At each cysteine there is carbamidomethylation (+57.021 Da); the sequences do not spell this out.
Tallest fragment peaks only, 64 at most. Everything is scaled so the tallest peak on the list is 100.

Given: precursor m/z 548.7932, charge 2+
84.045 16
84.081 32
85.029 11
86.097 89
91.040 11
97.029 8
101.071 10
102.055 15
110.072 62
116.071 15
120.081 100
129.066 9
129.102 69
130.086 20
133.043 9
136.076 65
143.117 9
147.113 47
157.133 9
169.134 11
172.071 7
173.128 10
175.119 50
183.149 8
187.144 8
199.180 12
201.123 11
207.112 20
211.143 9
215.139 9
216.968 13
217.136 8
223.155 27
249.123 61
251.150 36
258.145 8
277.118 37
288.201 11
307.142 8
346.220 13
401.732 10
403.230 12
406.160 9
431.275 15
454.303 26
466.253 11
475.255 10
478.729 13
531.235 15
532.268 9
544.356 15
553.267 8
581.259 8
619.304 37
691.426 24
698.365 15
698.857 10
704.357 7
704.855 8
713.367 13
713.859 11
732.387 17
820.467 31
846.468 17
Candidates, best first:
  FEEFLQRK (99%)
Bonds covered: 6 of 7
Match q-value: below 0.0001
From protein: 2-oxoglutarate dehydrogenase complex component E1 (Ogdh, Q60597)
Position in protein: 264-271
Organism: Mus musculus
Measured neutral mass: 1095.572 Da
Residues the ladder does not order: Q6-R7
Assignments:
147.113 → y1
431.275 → y3
544.356 → y4
691.426 → y5
820.467 → y6
475.255 → y7²⁺
277.118 → b2
406.160 → b3
129.102 → y1-H2O
130.086 → y1-NH3
401.732 → y6-H2O²⁺
466.253 → y7-H2O²⁺
249.123 → a2
84.045 → Imm-E-H2O
84.081 → Imm-K-NH3
86.097 → Imm-L/I
101.071 → Imm-Q
102.055 → Imm-E
120.081 → Imm-F

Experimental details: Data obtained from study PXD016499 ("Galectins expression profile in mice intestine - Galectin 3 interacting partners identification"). Sample species: Mus musculus. Recorded for this sample: strain: C57BL/6; material: jejunum enterocytes. Enzyme used for proteolysis: trypsin. Acquired with HCD fragmentation.